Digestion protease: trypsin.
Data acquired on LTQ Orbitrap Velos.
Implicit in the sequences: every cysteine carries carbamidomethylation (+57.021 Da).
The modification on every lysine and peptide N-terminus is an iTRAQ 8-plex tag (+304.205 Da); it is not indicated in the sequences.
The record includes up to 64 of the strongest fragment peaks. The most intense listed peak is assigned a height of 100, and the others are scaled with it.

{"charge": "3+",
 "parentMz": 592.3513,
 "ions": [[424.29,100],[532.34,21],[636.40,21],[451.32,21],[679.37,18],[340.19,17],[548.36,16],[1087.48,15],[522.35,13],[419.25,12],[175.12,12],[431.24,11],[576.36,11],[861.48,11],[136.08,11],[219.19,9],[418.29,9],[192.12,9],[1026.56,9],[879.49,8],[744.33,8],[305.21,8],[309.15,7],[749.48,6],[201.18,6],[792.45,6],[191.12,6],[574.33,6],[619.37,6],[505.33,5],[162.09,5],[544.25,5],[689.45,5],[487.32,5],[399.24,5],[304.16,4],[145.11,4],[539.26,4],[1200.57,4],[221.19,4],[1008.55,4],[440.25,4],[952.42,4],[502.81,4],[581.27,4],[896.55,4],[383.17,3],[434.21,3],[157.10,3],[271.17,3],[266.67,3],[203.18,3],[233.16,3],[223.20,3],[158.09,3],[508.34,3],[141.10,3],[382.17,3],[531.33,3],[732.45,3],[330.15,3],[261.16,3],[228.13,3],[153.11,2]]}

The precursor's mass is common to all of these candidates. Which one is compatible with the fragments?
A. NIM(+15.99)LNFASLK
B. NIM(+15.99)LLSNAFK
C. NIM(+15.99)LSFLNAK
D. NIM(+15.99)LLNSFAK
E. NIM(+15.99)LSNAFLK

Select C (NIM(+15.99)LSFLNAK). How many b and y ions match? 5 for A, 5 for B, 11 for C, 6 for D and 7 for E.

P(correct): 0.99
What each peak is: 451.32 y1; 522.35 y2; 636.40 y3; 749.48 y4; 896.55 y5; 419.25 b1; 532.34 b2; 679.37 b3; 792.45 b4; 879.49 b5; 1026.56 b6; 505.33 y2-NH3; 619.37 y3-NH3; 732.45 y4-NH3; 861.48 b5-H2O; 1008.55 b6-H2O